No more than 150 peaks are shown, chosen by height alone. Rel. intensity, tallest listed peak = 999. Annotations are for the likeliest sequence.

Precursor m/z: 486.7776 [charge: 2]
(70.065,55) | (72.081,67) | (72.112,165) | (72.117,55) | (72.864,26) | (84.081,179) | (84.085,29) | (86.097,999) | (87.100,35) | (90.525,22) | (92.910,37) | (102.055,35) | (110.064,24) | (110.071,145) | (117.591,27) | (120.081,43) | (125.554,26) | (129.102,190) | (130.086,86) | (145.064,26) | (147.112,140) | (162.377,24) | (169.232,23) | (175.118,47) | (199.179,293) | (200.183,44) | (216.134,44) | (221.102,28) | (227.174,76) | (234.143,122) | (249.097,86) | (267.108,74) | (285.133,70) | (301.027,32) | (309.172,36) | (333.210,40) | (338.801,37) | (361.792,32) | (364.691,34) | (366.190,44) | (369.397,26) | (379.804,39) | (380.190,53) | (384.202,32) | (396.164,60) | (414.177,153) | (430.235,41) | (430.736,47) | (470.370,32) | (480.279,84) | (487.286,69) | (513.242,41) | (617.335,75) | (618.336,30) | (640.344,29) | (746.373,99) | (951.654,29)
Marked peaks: y1 = 147.112; y2 = 234.143; y3 = 333.210; y4 = 480.279; y5 = 617.335; y5++ = 309.172; y6 = 746.373; y7++ = 430.235; b2 = 227.174; b5 = 640.344; y1-H2O = 129.102; y1-NH3 = 130.086; y2-H2O = 216.134; y6-H2O++ = 364.691; a2 = 199.179; int EH-H2O = 249.097; int EH = 267.108; int HF = 285.133; int LEH = 380.190; int HFV = 384.202; int EHF-H2O = 396.164; int EHF = 414.177; int EHFV = 513.242; Imm-V = 72.081; Imm-K-NH3 = 84.081; Imm-L/I = 86.097; Imm-E = 102.055; Imm-H = 110.071; Imm-F = 120.081; Imm-L/I 13C = 87.100; a2 13C = 200.183; y5 13C = 618.336
Leading candidate: LLEHFVSK
Conf.: 99%
Modifications: none
Calculated monoisotopic mass: 971.5440 Da
Precursor error: -3.5 ppm
Bonds covered: 7 of 7
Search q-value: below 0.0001
Protein match: Putative Cytochrome c biogenesis protein, ResB-like (NITMOv2_0705, A0A0K2G842)
Stretches of unproven order: none

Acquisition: Sample: Nitrospira moscoviensis. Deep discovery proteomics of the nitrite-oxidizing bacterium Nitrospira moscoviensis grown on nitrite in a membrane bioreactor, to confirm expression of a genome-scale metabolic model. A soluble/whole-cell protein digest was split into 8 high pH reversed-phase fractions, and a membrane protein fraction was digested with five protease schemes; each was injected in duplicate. The sample: run type: fraction series; strain: M-1; genome: NZ_CP011801.1; material: cells; medium: NOB mineral salts medium with nitrite; setting: membrane bioreactor, steady state; extract: soluble protein fraction, high pH reversed-phase fractionated; fraction: high pH fraction 6. Digestion: trypsin. Tandem mass spectra were obtained on Q Exactive.